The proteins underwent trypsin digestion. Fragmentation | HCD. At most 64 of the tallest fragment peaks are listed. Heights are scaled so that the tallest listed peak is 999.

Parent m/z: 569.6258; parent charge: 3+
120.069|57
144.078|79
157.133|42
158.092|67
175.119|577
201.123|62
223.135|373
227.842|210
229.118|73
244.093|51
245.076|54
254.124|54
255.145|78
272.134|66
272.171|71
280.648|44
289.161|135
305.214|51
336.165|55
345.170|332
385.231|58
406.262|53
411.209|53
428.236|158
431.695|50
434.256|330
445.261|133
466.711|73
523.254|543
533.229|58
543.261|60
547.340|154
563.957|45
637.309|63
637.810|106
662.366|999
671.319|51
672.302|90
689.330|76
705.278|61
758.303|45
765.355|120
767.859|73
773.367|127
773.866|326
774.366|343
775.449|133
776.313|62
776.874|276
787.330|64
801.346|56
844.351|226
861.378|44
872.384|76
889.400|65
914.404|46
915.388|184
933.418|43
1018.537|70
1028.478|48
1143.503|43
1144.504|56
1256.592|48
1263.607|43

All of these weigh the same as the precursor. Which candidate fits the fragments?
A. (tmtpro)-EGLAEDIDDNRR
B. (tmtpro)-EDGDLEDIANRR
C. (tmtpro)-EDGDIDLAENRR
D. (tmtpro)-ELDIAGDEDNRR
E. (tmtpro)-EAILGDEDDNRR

(tmtpro)-ELDIAGDEDNRR, option D. b and y ions matched in the spectrum: 6 for A, 5 for B, 5 for C, 15 for D and 6 for E.

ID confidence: 0.99
Interpreted peaks: y1 +R at 175.119 | y3 +NR at 445.261 | y3^2 at 223.135 | y4^2 +D at 280.648 | y5 +E at 689.330 | y5^2 at 345.170 | y7 +GD at 861.378 | y8^2 +A at 466.711 | y9^2 +I at 523.254 | y11^2 +LD at 637.309 | b1 +(tmtpro)-E at 434.256 | b2 +L at 547.340 | b3 +D at 662.366 | b4 +I at 775.449 | b7 +AGD at 1018.537 | y1-NH3 at 158.092 | y3-NH3 at 428.236 | y4-NH3 at 543.261 | y4-NH3^2 at 272.134 | y5-H2O at 671.319 | y5-NH3 at 672.302 | y5-H2O^2 at 336.165 | y6-NH3 at 787.330 | y7-NH3 at 844.351 | y8-H2O at 914.404 | y8-NH3 at 915.388 | y9-NH3 at 1028.478 | y10-NH3 at 1143.503 | y11-NH3 at 1256.592 | a1 at 406.262 | int. LD-CO at 201.123 | int. LD at 229.118 | int. AGD at 244.093 | int. DE at 245.076 | tag ion at 305.214 | y10-NH3 iso1 at 1144.504